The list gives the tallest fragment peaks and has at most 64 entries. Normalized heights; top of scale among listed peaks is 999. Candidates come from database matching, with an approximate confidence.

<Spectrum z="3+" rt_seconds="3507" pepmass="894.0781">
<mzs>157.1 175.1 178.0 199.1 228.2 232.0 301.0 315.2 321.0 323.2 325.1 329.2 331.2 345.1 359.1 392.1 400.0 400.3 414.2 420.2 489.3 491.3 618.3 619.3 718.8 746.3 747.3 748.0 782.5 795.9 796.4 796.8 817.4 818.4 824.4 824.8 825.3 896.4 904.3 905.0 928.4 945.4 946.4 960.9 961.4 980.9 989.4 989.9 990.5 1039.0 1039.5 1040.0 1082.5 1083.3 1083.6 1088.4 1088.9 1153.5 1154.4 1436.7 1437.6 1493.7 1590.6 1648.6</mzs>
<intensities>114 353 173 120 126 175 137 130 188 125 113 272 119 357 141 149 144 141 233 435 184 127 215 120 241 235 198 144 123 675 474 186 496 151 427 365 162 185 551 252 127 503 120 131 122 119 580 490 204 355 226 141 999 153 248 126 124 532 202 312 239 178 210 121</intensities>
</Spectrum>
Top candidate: LAC(cam)C(cam)VVGLC(cam)GPGPWAHQAQENAER
Reliability: 99%
Close rivals: n/a
Chemical formula: C112H174N36O35S3
Mass error: +0.8 ppm
Backbone bonds with an ion: 18 of 23
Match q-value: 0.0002
Measured neutral mass: 2679.212 Da
Stretches of unproven order: L1-C3, P13-W14, N21-E23
Ions assigned: 157.1 -> a2 or y1-H2O | 175.1 -> y1 | 345.1 -> b3 | 489.3 -> y4 | 618.3 -> y5 | 718.8 -> y12(2+) | 746.3 -> y6 | 795.9 -> y14(2+) | 817.4 -> y7 | 818.4 -> y7 M+1 | 824.4 -> y15(2+) | 904.3 -> y16(2+) | 928.4 -> y8-NH3 | 945.4 -> y8 | 946.4 -> y8 M+1 | 960.9 -> y17(2+) | 980.9 -> y18-NH3(2+) or y18-H2O(2+) | 989.4 -> y18(2+) | 1039.0 -> y19(2+) | 1082.5 -> y9 | 1088.4 -> y20(2+) | 1153.5 -> y10 | 1154.4 -> y10 M+1 | 1436.7 -> y12 | 1437.6 -> y12 M+1 | 1493.7 -> y13 | 1590.6 -> y14

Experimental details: Digestion protease: trypsin. Dissociation method: HCD. Expect fragment mass errors of up to 0.5 m/z.